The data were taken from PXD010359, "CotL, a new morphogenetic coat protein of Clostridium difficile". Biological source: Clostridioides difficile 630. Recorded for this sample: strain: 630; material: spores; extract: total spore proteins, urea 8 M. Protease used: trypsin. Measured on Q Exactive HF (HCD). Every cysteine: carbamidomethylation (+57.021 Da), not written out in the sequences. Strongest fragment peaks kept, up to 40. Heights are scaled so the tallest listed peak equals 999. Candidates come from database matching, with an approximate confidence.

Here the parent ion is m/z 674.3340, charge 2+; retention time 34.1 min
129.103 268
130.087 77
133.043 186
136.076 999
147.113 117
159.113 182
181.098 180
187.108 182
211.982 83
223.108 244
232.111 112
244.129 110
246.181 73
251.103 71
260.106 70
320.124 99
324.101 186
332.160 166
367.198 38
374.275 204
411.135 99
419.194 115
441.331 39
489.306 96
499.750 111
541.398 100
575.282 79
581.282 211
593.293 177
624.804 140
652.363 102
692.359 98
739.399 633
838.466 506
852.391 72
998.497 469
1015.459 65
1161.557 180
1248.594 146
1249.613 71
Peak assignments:
y1: 147.113
y2: 246.181
y3: 374.275
y4: 489.306
y5: 652.363
y6: 739.399
y7: 838.466
y8: 998.497
y8++: 499.750
y9: 1161.557
y9++: 581.282
y10: 1248.594
y10++: 624.804
b2: 187.108
y1-H2O: 129.103
y1-NH3: 130.087
b3-H2O: 332.160
a2: 159.113
SY-CO internal: 223.108
CV-CO internal: 232.111
DK internal: 244.129
SY internal: 251.103
CV internal: 260.106
YC internal: 324.101
SYC internal: 411.135
imm C(cam): 133.043
imm Y: 136.076
Hits:
1. VSYCVSYDKVK, almost certain
Molecular formula: C60H94N14O19S
Calculated monoisotopic mass: 1346.6540 Da
Precursor mass error: -0.4 ppm
Bonds covered: 10 of 10
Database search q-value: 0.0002
From protein: Aminotransferase (CD630_28280, Q183R4)
Position in protein: 373-383
Taxon: Clostridioides difficile
Order not shown by the fragments: none